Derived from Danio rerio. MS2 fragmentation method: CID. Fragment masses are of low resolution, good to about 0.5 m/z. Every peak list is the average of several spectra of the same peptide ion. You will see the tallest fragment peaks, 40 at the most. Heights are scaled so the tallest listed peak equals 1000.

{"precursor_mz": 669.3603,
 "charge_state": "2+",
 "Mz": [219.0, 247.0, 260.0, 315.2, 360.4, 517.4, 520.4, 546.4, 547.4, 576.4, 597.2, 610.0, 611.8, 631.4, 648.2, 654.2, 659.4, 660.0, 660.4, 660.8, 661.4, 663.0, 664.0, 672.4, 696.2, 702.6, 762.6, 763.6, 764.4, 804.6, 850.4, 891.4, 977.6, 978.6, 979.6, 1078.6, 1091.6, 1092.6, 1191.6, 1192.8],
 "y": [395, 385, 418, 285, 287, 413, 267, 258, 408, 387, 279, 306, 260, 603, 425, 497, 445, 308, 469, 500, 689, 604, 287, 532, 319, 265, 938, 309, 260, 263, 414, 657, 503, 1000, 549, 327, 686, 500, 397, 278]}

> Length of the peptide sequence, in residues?
12 residues long.

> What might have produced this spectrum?
VFISEMNSGIIK (confidence 99%)

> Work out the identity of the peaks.
219.0 a2 | 247.0 b2 | 260.0 y2 | 360.4 b3 | 517.4 y5 | 546.4 y10 2+ | 576.4 b5 | 631.4 y6 | 660.8 prec-H2O 2+ | 762.6 y7 | 763.6 y7 isotope | 891.4 y8 | 978.6 y9 | 979.6 y9 isotope | 1078.6 b10 | 1091.6 y10 | 1092.6 y10 isotope | 1191.6 b11

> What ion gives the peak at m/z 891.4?
mz=891.4; ion=y8; description=the last 8 residues (EMNSGIIK), charge 1+

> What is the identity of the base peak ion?
The ion y9 gives the peak at m/z 978.6; it corresponds to the last 9 residues (SEMNSGIIK), charge 1+.

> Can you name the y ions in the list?
y2, y5, y6, y7, y8, y9 and y10.

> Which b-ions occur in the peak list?
b2, b3, b5, b10 and b11.